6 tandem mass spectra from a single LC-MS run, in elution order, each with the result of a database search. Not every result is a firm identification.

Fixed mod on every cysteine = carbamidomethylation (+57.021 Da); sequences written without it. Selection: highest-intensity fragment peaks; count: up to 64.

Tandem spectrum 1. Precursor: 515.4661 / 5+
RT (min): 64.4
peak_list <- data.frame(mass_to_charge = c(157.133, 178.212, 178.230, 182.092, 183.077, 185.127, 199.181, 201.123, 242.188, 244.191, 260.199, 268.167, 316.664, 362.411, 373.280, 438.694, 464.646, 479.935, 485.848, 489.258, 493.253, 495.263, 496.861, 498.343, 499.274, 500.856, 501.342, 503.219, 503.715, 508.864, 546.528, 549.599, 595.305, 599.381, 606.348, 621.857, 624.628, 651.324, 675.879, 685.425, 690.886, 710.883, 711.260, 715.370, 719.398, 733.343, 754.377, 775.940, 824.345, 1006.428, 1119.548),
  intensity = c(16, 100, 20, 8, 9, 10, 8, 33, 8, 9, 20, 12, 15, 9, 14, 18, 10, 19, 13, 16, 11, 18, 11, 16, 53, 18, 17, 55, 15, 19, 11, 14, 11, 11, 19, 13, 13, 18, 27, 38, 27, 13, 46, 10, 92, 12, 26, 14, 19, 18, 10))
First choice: QALAEHEDELPEHFK[+114.0429]PSQLIK [fairly confident, 90%]
Calculated mass: 2572.2922 Da
Protein: Lysine-specific demethylase PHF2 (PHF2, O75151)
Taxon: Homo sapiens
Order taken from the database: Q1-L3, A4-E9, P11-E12, H13-K15, P16-S17, I20-K21
Assigned peaks:
mz,ion
157.13,int AL-CO
182.09,b2-H2O
183.08,b2-NH3
185.13,int AL
242.19,y2-H2O
260.20,y2
316.66,b6-H2O++
373.28,y3
438.69,b8-H2O++
479.94,y11+++
495.26,b5-H2O
501.34,y4
503.22,b9-H2O++
503.72,b9-NH3++
606.35,y9++
685.43,y6
710.88,y11-NH3++
719.40,y11++
754.38,y18+++
775.94,y12++
1006.43,b9-NH3

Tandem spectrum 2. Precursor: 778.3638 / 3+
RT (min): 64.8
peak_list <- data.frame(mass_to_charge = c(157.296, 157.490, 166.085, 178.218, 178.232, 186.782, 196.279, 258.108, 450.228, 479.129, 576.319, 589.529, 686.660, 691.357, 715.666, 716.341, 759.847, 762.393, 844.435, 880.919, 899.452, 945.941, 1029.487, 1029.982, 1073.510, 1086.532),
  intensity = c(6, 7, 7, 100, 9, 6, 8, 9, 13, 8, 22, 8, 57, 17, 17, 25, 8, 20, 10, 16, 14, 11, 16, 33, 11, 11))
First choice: TSSPAEK[+114.0429]SCSVWHAASGLMGR [fairly confident, 90%]
Calculated mass: 2332.0688 Da
Protein: Synaptosomal-associated protein 47 (SNAP47, Q5SQN1)
Taxon: Homo sapiens
Order taken from the database: T1-S2, P4-E6, C9-W12, A15-R21
Assigned peaks:
mz,ion
258.11,b3-H2O
450.23,y9++
686.66,y18+++
691.36,y7
715.67,y19+++
716.34,y13++
759.85,y14++
762.39,y8
880.92,y15++
899.45,y9
1029.49,y18++
1029.98,y18++ isotope

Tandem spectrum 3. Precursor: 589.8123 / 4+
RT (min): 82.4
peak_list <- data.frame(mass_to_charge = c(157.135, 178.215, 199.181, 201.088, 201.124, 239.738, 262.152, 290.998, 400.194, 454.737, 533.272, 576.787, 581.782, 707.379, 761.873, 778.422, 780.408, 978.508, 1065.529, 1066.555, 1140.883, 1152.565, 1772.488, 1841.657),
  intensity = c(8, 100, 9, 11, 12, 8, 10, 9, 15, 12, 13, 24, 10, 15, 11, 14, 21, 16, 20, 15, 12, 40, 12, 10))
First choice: ERNPPLAEALLSGDLEK[+114.0429]FSR [fairly confident, 90%]
Calculated mass: 2355.2183 Da
Protein: Protein DDI1 homolog 2 (DDI2, Q5TDH0)
Taxon: Homo sapiens
Order taken from the database: E1-N3, P4-L6, E8-A9, G13-L15, E16-F18, S19-R20
Assigned peaks:
mz,ion
201.09,int AE
201.12,int LS
262.15,y2
400.19,b3
533.27,y8++
576.79,y9++
707.38,b6
778.42,b7
780.41,y5
978.51,b9
1065.53,y8
1152.57,y9

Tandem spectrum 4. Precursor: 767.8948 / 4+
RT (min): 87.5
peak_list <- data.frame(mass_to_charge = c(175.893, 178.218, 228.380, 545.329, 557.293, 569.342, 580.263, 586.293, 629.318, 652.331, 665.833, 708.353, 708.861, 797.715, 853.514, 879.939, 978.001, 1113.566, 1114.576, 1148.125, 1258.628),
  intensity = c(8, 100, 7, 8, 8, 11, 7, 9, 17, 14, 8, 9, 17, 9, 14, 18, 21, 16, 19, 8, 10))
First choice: GLGSELK[+114.0429]DSIPVTELSASGPFESHDLLR [tentative, 60%] / other [tentative, 40%]
Assigned peaks:
mz,ion
557.29,b6
629.32,y11++
652.33,y18+++
708.35,y13++
879.94,y16++
978.00,y18++
1113.57,y9
1114.58,b10

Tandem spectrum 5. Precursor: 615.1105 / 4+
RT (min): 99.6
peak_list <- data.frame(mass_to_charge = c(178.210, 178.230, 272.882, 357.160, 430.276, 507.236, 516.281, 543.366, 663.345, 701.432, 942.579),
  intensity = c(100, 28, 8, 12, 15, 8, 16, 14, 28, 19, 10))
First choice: K[+114.0429]LDPELHLDIKVLQSALAAIR [doubtful, 35%] / KLDPELHLDIK[+114.0429]VLQSALAAIR [doubtful, 25%] / other [tentative, 40%]
Assigned peaks for the first candidate:
mz,ion
430.28,y4
543.37,y5
701.43,y7
942.58,y9

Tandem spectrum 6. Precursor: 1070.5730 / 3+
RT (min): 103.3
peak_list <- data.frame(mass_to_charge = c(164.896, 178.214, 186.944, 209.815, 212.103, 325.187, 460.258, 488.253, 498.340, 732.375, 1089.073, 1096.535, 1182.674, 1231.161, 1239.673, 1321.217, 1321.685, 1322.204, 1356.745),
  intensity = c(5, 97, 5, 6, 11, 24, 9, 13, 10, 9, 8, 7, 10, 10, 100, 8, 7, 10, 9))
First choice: LMPNLYPPETIADGVK[+114.0429]SSIGLNTWPIIR [tentative, 60%] / other [tentative, 40%]
Assigned peaks:
mz,ion
212.10,int PN
325.19,int PNL
488.25,int PNLY
498.34,y4
732.38,b6
1231.16,y22-NH3++
1239.67,y22++

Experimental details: The sample derives from Homo sapiens. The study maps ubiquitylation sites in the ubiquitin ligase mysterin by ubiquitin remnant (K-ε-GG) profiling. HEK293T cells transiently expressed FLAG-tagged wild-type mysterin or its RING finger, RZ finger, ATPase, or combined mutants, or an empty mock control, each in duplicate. Sample details: strain: HEK293T; material: cells; genotype: mysterin wild type overexpression; extract: K-ε-GG ubiquitin remnant peptide enrichment. The peptides come from proteins digested with trypsin. These are HCD spectra acquired on Orbitrap Fusion Lumos.